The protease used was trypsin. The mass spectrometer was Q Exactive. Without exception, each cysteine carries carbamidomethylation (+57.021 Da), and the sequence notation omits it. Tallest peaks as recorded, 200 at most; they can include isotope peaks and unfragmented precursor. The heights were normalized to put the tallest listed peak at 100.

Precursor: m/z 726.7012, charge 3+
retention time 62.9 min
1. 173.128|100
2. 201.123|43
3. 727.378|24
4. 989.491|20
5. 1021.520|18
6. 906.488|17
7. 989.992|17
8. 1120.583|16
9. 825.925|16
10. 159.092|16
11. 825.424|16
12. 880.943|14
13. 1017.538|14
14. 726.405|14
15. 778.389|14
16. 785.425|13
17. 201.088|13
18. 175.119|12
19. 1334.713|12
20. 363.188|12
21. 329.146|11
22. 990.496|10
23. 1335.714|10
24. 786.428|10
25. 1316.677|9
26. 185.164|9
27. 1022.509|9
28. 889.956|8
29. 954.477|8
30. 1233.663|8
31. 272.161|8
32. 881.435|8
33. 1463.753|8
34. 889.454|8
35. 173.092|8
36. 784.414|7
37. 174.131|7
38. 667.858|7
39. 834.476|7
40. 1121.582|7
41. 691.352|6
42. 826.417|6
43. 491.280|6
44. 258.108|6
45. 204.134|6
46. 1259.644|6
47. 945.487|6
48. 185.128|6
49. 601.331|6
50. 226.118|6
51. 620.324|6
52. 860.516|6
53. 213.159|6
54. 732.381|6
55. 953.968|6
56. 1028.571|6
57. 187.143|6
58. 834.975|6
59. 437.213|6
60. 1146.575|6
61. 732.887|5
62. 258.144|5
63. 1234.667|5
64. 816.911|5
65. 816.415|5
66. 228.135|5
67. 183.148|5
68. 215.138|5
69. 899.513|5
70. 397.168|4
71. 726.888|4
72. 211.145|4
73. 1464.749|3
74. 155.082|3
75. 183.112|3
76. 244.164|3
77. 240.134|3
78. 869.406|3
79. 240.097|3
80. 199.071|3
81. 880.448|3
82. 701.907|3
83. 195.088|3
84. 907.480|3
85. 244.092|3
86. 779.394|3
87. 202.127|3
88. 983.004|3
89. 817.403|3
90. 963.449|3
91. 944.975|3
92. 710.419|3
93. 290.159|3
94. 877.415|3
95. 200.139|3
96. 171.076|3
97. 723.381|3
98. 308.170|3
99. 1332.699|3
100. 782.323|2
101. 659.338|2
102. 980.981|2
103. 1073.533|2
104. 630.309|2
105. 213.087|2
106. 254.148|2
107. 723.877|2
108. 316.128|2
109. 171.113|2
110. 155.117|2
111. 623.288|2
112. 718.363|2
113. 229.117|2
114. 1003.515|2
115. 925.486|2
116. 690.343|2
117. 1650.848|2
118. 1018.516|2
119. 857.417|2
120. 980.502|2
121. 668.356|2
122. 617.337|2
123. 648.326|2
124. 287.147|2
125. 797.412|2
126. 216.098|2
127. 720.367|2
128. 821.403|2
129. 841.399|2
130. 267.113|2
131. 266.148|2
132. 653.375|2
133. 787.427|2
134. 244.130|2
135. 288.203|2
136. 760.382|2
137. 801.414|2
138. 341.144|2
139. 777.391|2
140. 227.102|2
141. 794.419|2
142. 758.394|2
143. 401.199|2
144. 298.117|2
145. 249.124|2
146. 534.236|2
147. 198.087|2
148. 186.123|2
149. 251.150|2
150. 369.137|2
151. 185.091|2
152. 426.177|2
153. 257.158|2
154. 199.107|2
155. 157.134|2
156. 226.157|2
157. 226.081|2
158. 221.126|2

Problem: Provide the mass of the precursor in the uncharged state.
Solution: Using (m/z − 1.00728) × 3, the mass is 2177.082 Da.

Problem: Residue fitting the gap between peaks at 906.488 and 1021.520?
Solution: That is a gap of 115.032, so it matches aspartate (D) (residue mass 115.027).

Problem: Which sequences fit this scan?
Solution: SLAEQWETLVDKSAEKSEK
Confidence in the match: 0.99
Other candidates: nothing close

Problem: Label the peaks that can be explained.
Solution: 157.13 int. LA-CO; 159.09 immonium W; 173.09 y3-H2O²⁺; 173.13 a2; 174.13 a2 M+1; 183.11 b2-H2O; 185.13 int. LA; 185.16 int. LV-CO; 187.14 int. TL-CO; 201.09 int. AE; 201.12 b2; 202.13 b2 M+1; 213.16 int. LV; 215.14 int. TL; 240.10 int. EQ-H2O; 244.13 int. DK; 244.16 a3; 254.15 b3-H2O; 258.11 int. EQ; 258.14 y2-H2O; 272.16 b3; 298.12 int. WE-H2O; 316.13 int. WE; 329.15 int. AEQ; 363.19 y3; 401.20 b4; 491.28 y4; 617.34 y11²⁺; 620.32 y5; 659.34 y12-NH3²⁺; 667.86 y12²⁺; 668.36 y12²⁺ M+1; 691.35 y6; 723.38 y13-H2O²⁺; 723.88 y13-H2O²⁺ M+1; 732.38 y13²⁺; 732.89 y13²⁺ M+1; 760.38 y7-H2O; 778.39 y7; 779.39 y7 M+1; 816.42 y14-H2O²⁺; 816.91 y14-H2O²⁺ M+1; 825.42 y14²⁺; 825.93 y14²⁺ M+1; 880.45 y15-H2O²⁺; 880.94 y15-NH3²⁺; 889.45 y15²⁺; 889.96 y15²⁺ M+1; 906.49 y8; 944.98 y16-H2O²⁺; 953.97 y16²⁺; 954.48 y16²⁺ M+1; 980.98 y17-NH3²⁺; 989.49 y17²⁺; 989.99 y17²⁺ M+1; 990.50 y17²⁺ M+2; 1003.52 y9-H2O; 1021.52 y9; 1120.58 y10; 1121.58 y10 M+1; 1233.66 y11; 1234.67 y11 M+1; 1334.71 y12; 1335.71 y12 M+1; 1463.75 y13; 1464.75 y13 M+1